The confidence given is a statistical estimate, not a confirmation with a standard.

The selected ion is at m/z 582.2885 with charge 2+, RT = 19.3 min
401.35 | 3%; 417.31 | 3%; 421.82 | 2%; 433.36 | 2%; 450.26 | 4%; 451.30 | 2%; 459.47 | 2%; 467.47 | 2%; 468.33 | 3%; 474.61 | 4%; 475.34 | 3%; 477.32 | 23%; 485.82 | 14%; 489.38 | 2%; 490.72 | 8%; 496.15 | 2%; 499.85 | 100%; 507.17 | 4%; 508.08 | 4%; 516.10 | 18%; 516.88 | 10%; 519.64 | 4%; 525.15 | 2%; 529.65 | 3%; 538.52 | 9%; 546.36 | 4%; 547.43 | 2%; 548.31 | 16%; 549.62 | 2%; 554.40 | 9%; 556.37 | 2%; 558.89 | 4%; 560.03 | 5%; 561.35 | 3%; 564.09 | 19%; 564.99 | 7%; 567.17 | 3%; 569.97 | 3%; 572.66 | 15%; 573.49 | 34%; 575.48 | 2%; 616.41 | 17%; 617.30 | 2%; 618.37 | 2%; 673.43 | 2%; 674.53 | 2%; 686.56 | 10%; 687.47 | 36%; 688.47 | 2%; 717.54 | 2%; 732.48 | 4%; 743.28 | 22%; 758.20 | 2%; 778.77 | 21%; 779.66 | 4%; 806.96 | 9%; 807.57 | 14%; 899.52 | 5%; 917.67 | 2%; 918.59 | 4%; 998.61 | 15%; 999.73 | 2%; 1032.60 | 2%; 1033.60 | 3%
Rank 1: DSRTGVAPDVF
Posterior probability: 0.99
PTMs: none
Molecular formula: C50H78N14O18
Mass error: +0.5 ppm
Explained intensity: 47%
Cleavages seen: 4 of 10
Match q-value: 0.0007
Protein match: Hydroxymethylglutaryl-CoA synthase, cytoplasmic (HMGCS1, Q01581)
Location: 413-423
Organism: Homo sapiens
Order taken from the database: D1-V6, P8-D9
Marked peaks:
401.35 | 3% n/a; 417.31 | 3% n/a; 421.82 | 2% n/a; 433.36 | 2% n/a; 450.26 | 4% n/a; 451.30 | 2% n/a; 459.47 | 2% n/a; 467.47 | 2% n/a; 468.33 | 3% n/a; 474.61 | 4% n/a; 475.34 | 3% n/a; 477.32 | 23% y4+; 485.82 | 14% n/a; 489.38 | 2% n/a; 490.72 | 8% n/a; 496.15 | 2% n/a; 499.85 | 100% b10++; 507.17 | 4% n/a; 508.08 | 4% n/a; 516.10 | 18% n/a; 516.88 | 10% n/a; 519.64 | 4% n/a; 525.15 | 2% n/a; 529.65 | 3% n/a; 538.52 | 9% n/a; 546.36 | 4% n/a; 547.43 | 2% n/a; 548.31 | 16% y5+; 549.62 | 2% n/a; 554.40 | 9% n/a; 556.37 | 2% n/a; 558.89 | 4% n/a; 560.03 | 5% n/a; 561.35 | 3% n/a; 564.09 | 19% n/a; 564.99 | 7% n/a; 567.17 | 3% n/a; 569.97 | 3% n/a; 572.66 | 15% n/a; 573.49 | 34% p-H2O++; 575.48 | 2% n/a; 616.41 | 17% b6+; 617.30 | 2% b6+ iso1; 618.37 | 2% n/a; 673.43 | 2% n/a; 674.53 | 2% n/a; 686.56 | 10% n/a; 687.47 | 36% b7+; 688.47 | 2% b7+ iso1; 717.54 | 2% n/a; 732.48 | 4% n/a; 743.28 | 22% n/a; 758.20 | 2% n/a; 778.77 | 21% n/a; 779.66 | 4% n/a; 806.96 | 9% n/a; 807.57 | 14% n/a; 899.52 | 5% b9+; 917.67 | 2% n/a; 918.59 | 4% n/a; 998.61 | 15% b10+; 999.73 | 2% b10+ iso1; 1032.60 | 2% n/a; 1033.60 | 3% n/a

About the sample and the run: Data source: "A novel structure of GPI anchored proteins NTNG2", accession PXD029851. The sample analysed here came from Homo sapiens. Sample conditions: strain: Expi293F; material: purified protein from PI-PLC-released cell supernatant; genotype: transient expression of HA-NTNG2; extract: HA affinity purification, in-gel chymotrypsin digest. Cleaved with chymotrypsin. Tandem mass spectra were obtained on LTQ Orbitrap Velos. Low-resolution MS/MS; allow 0.5 m/z on fragment masses.